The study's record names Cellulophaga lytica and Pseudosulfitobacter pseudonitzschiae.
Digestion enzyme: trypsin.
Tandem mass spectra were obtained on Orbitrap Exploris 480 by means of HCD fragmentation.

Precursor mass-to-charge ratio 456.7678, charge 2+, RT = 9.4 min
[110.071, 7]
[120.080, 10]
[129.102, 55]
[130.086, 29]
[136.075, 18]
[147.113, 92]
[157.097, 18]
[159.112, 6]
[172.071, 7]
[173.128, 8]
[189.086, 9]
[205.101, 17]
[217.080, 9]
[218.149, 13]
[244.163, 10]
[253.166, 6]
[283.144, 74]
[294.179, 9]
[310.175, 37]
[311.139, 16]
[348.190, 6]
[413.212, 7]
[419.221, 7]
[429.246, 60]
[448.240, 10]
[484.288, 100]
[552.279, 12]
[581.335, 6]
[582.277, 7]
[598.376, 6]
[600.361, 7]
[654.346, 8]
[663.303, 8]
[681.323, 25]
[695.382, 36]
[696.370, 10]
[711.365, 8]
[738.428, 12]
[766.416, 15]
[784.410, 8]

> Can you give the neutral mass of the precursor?
Applying (m/z − 1.00728) × 2 yields 911.521 Da.

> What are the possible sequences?
LRVDPNAK (98%)

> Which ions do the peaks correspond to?
484.288: b4, 147.113: y1, 429.246: y4, 129.102: y1-H2O, 695.382: b6, 130.086: y1-NH3, 766.416: b7, 218.149: y2, 738.428: a7, 581.335: b5, 253.166: b2-NH3, 348.190: b6^2

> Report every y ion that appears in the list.
y1, y2 and y4.

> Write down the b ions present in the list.
b4, b5, b6 and b7.

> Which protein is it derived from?
Proline--tRNA ligase (proS, F0RGD6, Cellulophaga lytica), residues 107 to 114.

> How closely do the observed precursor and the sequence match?
The error is +2.4 ppm, given a calculated m/z of 456.7667.